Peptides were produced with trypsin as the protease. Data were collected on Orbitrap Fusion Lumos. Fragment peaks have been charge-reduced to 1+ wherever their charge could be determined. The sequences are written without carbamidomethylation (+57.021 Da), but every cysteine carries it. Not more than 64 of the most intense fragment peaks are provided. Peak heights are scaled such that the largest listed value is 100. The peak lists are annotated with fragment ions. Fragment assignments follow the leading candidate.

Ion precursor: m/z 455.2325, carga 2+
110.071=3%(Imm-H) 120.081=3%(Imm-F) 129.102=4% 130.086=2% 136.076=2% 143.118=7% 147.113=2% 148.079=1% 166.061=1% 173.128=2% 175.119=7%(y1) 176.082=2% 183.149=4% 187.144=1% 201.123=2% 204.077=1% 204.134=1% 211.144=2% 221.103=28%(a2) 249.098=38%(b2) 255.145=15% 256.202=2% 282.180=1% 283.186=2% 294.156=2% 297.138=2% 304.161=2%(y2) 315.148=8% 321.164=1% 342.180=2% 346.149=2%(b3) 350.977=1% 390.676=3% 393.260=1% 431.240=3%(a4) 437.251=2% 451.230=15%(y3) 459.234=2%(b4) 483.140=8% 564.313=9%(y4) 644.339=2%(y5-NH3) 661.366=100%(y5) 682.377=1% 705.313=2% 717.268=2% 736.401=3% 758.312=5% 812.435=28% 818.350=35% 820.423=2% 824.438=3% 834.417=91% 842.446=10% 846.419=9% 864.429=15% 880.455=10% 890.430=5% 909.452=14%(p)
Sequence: [-17.0265]-QHPIFER (99%)
Molecular formula: C42H60N12O11; Precursor error: -0.0 ppm; Share of listed intensity explained: 43%; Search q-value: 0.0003; Precursor neutral mass: 908.450 Da